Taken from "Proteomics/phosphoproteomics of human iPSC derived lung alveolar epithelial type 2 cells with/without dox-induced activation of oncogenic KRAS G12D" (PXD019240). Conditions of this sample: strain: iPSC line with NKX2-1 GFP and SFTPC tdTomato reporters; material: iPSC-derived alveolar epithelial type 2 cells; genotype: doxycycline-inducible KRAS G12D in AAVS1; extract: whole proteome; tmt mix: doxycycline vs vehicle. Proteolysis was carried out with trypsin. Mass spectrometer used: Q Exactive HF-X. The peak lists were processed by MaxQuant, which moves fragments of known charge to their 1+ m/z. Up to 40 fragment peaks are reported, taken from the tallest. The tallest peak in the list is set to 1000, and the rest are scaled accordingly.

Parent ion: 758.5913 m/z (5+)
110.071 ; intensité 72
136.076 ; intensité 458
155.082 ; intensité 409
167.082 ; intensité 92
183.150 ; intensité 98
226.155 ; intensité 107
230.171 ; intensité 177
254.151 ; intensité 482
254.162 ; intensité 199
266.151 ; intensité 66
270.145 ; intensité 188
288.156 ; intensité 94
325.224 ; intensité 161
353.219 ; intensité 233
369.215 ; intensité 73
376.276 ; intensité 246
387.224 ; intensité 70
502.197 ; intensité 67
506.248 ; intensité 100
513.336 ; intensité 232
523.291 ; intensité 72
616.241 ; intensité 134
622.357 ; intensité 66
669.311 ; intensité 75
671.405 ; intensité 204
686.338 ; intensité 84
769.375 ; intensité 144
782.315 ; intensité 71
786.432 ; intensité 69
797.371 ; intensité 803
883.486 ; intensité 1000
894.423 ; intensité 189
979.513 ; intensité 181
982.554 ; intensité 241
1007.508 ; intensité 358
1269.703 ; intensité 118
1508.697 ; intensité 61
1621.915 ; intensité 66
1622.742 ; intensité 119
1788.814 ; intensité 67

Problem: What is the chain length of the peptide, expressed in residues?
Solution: Residue count: 33.

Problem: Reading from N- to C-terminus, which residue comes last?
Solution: Lysine (K).

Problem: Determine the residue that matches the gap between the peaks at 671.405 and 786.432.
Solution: The gap comes to 115.027. The residue that fits is aspartate (D), residue mass 115.027.

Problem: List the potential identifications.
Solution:
* RPHDYQPLPGMSENPSVYVPGVVSTVVPDSAHK[TMT6plex]: almost certain

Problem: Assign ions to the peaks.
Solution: 110.071 immonium H | 136.076 immonium Y | 155.082 internal PG | 230.171 whole tag | 254.151 internal VPG | 254.162 b2 | 270.145 internal VST-H2O | 288.156 internal VST | 353.219 internal VPGV | 376.276 y1 | 387.224 internal VVST | 502.197 internal PGMSE | 506.248 b4 | 513.336 y2 | 616.241 internal PGMSEN | 669.311 b5 | 671.405 y4 | 769.375 a6 | 786.432 y5 | 797.371 b6 | 883.486 y6 | 894.423 b7 | 979.513 a8 | 982.554 y7 | 1007.508 b8 | 1269.703 y10 | 1508.697 b13 | 1621.915 y14 | 1622.742 b14 | 1788.814 b16-H2O

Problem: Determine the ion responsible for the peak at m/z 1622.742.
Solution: m/z 1622.742: b14, the first 14 residues (RPHDYQPLPGMSEN), charge 1+.

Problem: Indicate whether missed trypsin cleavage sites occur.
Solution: Zero missed sites.